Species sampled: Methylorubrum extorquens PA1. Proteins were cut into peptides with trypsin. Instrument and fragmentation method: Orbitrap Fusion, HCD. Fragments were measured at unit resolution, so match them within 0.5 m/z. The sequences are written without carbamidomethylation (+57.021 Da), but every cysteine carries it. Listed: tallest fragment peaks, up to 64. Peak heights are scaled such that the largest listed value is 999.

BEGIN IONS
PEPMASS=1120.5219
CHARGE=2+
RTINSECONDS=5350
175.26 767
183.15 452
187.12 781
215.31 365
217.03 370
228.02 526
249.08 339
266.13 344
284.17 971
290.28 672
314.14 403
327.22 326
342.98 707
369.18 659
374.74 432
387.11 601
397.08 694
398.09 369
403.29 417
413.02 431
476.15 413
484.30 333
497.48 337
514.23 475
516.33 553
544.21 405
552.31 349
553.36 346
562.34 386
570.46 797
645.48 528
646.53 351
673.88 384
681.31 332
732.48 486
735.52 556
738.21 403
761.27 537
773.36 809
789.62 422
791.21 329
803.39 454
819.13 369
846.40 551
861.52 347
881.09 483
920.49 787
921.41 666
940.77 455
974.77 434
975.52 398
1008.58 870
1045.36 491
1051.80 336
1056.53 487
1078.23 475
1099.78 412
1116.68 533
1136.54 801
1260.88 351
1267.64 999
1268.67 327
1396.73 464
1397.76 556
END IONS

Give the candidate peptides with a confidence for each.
{"LSTLENDAEMESFGAELIDR": "firm"}

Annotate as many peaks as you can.
| m/z | ion |
|---|---|
| 175.26 | y1 +R |
| 290.28 | y2 +D |
| 403.29 | y3 +I |
| 516.33 | y4 +L |
| 645.48 | y5 +E |
| 920.49 | y8 +FGA |
| 1136.54 | y10 +ES |
| 1267.64 | y11 +M |
| 1396.73 | y12 +E |
| 544.21 | b5 |
| 183.15 | b2-H2O |
| 284.17 | b3-H2O |
| 773.36 | b7 or y7 |
| 1268.67 | y11 13C |

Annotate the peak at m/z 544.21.
The ion at m/z 544.21 is b5, corresponding to the first 5 residues (LSTLE), charge 1+.

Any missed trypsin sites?
It has none.

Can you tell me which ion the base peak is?
m/z 1267.64 is assigned as y11, that is, the last 11 residues (MESFGAELIDR), charge 1+.